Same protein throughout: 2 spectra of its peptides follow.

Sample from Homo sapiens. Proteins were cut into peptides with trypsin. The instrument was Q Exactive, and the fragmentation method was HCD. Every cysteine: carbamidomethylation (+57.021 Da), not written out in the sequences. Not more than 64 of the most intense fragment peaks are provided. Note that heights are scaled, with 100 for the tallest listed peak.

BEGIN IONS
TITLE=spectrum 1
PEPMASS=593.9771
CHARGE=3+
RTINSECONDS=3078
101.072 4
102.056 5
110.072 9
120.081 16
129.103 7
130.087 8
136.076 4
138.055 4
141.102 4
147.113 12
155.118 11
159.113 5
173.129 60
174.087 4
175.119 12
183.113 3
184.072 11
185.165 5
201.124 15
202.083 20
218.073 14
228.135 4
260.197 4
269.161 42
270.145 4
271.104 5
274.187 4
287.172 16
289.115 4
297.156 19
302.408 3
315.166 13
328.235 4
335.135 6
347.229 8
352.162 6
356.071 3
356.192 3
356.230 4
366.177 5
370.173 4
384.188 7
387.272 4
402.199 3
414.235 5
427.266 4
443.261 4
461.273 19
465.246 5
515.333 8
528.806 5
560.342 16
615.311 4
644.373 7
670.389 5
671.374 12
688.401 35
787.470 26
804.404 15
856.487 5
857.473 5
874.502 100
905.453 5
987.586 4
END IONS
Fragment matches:
175.119 → y(1)
274.187 → y(2)
387.272 → y(3)
515.333 → y(4)
644.373 → y(5)
804.404 → y(6)
905.453 → y(7)
201.124 → b(2)
443.261 → b(3)
183.113 → b(2)-H2O
173.129 → a(2)
101.072 → Q immonium
102.056 → E immonium
Candidates:
* SIK(gg)IAM(ox)TTCEQIVR	0.99
Probable second peptide in the scan: GGSISVQVNSIK, 2+, precursor 594.83. Ions: y(1) 147.113, b(3) 202.083, y(2) 260.197, b(4) 315.166, y(3) 347.229, b(5) 402.199, y(4) 461.273, y(5) 560.342, y(6) 688.401, y(7) 787.470, y(8) 874.502, y(9) 987.586

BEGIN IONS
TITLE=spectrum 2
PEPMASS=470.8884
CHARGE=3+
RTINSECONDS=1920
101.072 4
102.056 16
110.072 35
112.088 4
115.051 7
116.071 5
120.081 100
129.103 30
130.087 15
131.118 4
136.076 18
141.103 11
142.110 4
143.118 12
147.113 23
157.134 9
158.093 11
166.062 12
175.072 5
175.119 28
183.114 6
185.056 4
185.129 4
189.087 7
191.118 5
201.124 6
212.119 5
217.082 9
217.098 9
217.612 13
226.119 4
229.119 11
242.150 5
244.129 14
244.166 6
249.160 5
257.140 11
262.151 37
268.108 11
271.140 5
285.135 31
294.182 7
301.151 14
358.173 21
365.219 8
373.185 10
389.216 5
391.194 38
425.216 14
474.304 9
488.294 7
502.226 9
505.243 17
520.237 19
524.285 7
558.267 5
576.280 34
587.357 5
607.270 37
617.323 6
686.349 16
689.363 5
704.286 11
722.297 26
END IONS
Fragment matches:
175.119 → y(1)
262.151 → y(2)
391.194 → y(3)
520.237 → y(4)
607.270 → y(5)
722.297 → y(6)
358.173 → b(2)
505.243 → b(3)
576.280 → b(4)
689.363 → b(5)
158.093 → y(1)-NH3
373.185 → y(3)-H2O
502.226 → y(4)-H2O
704.286 → y(6)-H2O
558.267 → b(4)-H2O
157.134 → internal AL-CO
185.129 → internal AL
189.087 → internal SE-CO
201.124 → internal LD-CO
217.082 → internal SE
229.119 → internal LD
102.056 → E immonium
112.088 → R-NH3 immonium
120.081 → F immonium
Candidates:
* K(gg)DFALDSEESR	0.99

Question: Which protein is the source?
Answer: CCR4-NOT transcription complex subunit 1 (CNOT1, A5YKK6).